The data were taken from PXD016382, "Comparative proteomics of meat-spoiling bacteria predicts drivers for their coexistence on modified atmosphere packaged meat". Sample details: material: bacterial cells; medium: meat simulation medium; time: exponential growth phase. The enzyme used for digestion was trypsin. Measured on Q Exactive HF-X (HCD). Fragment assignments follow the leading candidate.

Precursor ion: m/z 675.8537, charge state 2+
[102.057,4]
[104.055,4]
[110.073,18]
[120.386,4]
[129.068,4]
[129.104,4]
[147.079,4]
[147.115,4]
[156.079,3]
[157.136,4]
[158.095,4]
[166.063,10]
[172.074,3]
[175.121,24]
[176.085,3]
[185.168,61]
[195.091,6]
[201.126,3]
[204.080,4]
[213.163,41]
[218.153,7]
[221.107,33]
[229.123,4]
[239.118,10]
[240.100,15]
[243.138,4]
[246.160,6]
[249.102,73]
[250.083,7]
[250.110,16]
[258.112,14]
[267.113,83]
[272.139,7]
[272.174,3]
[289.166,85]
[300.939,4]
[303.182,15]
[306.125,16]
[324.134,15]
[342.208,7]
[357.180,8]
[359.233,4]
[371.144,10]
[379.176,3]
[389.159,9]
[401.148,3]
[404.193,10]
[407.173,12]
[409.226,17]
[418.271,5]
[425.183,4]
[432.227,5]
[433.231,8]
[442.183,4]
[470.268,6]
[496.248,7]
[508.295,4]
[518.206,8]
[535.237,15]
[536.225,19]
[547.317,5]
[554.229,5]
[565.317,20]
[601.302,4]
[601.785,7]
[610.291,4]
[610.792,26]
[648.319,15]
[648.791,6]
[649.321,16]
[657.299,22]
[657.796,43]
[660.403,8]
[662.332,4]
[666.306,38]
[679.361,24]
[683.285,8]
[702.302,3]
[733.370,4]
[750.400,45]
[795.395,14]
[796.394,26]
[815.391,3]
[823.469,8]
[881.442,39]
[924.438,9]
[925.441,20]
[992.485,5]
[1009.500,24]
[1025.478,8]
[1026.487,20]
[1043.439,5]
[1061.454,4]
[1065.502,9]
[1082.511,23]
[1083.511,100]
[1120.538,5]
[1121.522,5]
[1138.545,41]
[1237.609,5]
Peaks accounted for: 175.121 = y1 +R, 246.160 = y2 +A, 409.226 = y3 +Y, 508.295 = y4 +V, 565.317 = y5 +G, 679.361 = y6 +N, 750.400 = y7 +A, 881.442 = y8 +M, 1009.500 = y9 +Q, 1138.545 = y10 +E, 1237.609 = y11 +V, 213.163 = b2 +IV, 342.208 = b3 +E, 470.268 = b4 +Q, 158.095 = y1-NH3, 662.332 = y6-NH3, 733.370 = y7-NH3, 1120.538 = y10-H2O, 1121.522 = y10-NH3, 185.168 = a2, 357.180 = internal VEQ, 102.057 = imm(E), 104.055 = imm(M)
Sequence: IVEQMANGVYAR (0.99)
Formula: C58H95N17O18S
Precursor mass error: +12.3 ppm
Cleavages seen: 11 of 11
Protein's organism: Brochothrix thermosphacta
Neutral mass: 1349.693 Da
Order not fixed by the main ion series: none
Likely interfering peptide: EHGTEFLMDNR, 2+, precursor 674.81. Ions: 267.113 = b2, 289.166 = y2, 324.134 = b3, 404.193 = y3, 425.183 = b4, 535.237 = y4, 554.229 = b5, 648.319 = y5, 795.395 = y6, 924.438 = y7, 1082.511 = y9